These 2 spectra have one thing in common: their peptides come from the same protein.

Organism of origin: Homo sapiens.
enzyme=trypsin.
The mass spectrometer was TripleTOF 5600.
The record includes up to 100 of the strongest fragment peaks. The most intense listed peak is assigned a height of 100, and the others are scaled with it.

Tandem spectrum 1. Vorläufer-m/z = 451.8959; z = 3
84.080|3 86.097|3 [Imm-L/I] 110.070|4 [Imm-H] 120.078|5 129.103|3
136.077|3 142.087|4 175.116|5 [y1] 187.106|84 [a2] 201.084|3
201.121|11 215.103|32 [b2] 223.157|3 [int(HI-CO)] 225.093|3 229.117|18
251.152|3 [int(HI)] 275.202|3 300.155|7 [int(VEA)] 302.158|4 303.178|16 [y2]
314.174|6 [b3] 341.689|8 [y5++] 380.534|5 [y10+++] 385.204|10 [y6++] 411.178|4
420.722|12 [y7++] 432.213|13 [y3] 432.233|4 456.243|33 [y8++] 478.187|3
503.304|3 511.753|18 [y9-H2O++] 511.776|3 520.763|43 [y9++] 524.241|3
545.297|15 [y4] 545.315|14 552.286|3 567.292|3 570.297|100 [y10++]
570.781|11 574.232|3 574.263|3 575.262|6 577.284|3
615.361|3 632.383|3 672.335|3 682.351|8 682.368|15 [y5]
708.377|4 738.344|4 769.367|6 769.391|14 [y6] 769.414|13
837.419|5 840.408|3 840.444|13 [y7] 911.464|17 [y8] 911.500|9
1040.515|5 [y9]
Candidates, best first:
1) DVVEAASHIEQR (99%)

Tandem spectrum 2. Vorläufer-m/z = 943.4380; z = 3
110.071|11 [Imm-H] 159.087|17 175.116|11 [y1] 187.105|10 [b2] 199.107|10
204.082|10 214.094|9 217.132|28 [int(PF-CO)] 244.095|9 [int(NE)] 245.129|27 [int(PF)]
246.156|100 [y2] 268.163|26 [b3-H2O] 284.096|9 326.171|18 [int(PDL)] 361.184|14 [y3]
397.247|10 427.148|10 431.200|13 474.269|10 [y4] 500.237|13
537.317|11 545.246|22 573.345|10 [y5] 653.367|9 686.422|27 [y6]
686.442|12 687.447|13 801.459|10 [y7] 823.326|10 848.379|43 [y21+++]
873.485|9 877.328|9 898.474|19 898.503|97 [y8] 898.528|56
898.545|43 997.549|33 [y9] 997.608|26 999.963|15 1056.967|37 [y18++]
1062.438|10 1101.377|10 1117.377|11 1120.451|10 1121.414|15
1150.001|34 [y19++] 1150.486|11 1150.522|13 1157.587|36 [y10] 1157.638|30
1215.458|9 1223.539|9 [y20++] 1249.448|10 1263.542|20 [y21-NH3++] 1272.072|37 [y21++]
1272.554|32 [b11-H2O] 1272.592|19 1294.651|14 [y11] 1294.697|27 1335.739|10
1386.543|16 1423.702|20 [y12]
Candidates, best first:
1) VSVPFWNGC(+57.02)NEDEHC(+57.02)VPDLVLDAR (99%)

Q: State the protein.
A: Integrin alpha-11 (ITGA11, Q9UKX5).

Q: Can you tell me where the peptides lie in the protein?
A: DVVEAASHIEQR (224-235), VSVPFWNGCNEDEHCVPDLVLDAR (773-796).

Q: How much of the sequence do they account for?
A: Of 1188 residues, they cover 36 (3%).